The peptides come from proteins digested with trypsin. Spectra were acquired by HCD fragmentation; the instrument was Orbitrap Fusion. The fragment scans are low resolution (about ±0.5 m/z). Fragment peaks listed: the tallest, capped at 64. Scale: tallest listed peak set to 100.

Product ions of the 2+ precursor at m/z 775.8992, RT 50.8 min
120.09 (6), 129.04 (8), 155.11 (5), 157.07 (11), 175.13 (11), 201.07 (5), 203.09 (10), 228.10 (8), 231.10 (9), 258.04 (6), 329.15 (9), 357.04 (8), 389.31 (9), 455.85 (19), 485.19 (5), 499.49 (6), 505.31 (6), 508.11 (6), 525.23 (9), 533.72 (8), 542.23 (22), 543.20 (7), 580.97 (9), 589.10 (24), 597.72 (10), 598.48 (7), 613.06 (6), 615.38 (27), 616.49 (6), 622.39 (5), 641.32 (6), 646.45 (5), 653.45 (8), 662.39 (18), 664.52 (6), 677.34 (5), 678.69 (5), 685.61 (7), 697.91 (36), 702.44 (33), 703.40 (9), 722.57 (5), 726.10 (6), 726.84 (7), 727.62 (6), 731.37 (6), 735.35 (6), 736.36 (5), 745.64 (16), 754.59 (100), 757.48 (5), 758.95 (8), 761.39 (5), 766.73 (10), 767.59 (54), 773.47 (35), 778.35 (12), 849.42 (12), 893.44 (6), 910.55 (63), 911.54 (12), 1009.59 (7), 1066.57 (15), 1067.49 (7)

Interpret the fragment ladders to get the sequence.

Precursor m/z 775.8992 at 2+ works out to 1549.784 Da neutral mass.

Take water plus a proton (19.018) as the start and read the y series from the C-terminus:
y1 175.13: +156.11 = R
y3 389.31: +214.18 = tentatively D + V, or L/I + T, order unknown
y5 615.38: +226.07 = tentatively E + P, or L/I + L/I, order unknown
y6 702.44: +87.06 = S
y7 773.47: +71.03 = A
y8 910.55: +137.08 = H
y9 1009.59: +99.04 = V
y10 1066.57: +56.98 = G
MH+ - last y ion: 484.22 = a stretch that the mass alone does not identify

b ladder as read from the N-terminus, with a proton (1.007) as the base:
b(n) 157.07: +156.06 = tentatively R, or G + V, order unknown
b(n) 228.10: +71.03 = A
b(n) 357.04: +128.94 = E
b(n) 485.19: +128.15 = K/Q
b(n) 542.23: +57.04 = G
b(n) 641.32: +99.09 = V
b(n) 778.35: +137.03 = H
b(n) 849.42: +71.07 = A

These singly charged ions give only part of the sequence: [gap 156.06]AE(K/Q)GVHAS[gap 226.07][gap 214.18]R.

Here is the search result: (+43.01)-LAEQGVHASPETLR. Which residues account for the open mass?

(+43.01)-L weighs 156.090, for the gap of 156.06.
PE weighs 226.095, for the gap of 226.07.
TL weighs 214.132, for the gap of 214.18.
Whole peptide: calculated 1549.785 Da, measured 1549.784.

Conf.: 85%
Labelled peaks:
a1	129.04
b1	157.07
y1	175.13
b2	228.10
a3	329.15
b3	357.04
y3	389.31
y8(2+)	455.85
b4	485.19
y9(2+)	505.31
b5-NH3	525.23
b5	542.23
b5 iso1	543.20
y11(2+)	597.72
y5	615.38
y5 iso1	616.49
b6	641.32
y12(2+)	662.39
y13(2+)	697.91
y6	702.44
y6 iso1	703.40
b7-NH3	761.39
precursor-H2O(2+)	766.73
y7	773.47
b7	778.35
b8	849.42
y8-NH3	893.44
y8	910.55
y8 iso1	911.54
y9	1009.59
y10	1066.57
y10 iso1	1067.49